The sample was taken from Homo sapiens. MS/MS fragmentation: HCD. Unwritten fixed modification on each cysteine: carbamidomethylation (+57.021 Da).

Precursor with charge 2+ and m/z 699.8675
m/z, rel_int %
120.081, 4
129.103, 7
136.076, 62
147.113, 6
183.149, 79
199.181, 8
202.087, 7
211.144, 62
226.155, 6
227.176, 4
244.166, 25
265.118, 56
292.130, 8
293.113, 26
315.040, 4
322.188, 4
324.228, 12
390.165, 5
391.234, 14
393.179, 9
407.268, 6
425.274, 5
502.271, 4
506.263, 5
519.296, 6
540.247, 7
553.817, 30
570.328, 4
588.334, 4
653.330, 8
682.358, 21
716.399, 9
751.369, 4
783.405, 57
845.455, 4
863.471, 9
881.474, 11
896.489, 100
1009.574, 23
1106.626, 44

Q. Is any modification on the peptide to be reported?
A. Negative.

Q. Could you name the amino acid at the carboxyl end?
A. Lysine, K.

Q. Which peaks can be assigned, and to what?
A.
y1 147.113
y2 244.166
y3 391.234
y4 519.296
y5 682.358
y6 783.405
y7 896.489
y8 1009.574
y9 1106.626
y9++ 553.817
b2 293.113
b3 390.165
y1-H2O 129.103
y2-H2O 226.155
y4-NH3 502.271
a2 265.118
internal PI-CO 183.149
internal II-CO 199.181
internal PI 211.144
internal II 227.176
internal YQ 292.130
internal PII 324.228
internal TYQ 393.179
internal PIIT 425.274
internal ITYQ 506.263
internal TYQF 540.247
internal PIITYQ 716.399
immonium F 120.081
immonium Y 136.076

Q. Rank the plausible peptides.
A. {"YEPIITYQFPK": "99%"}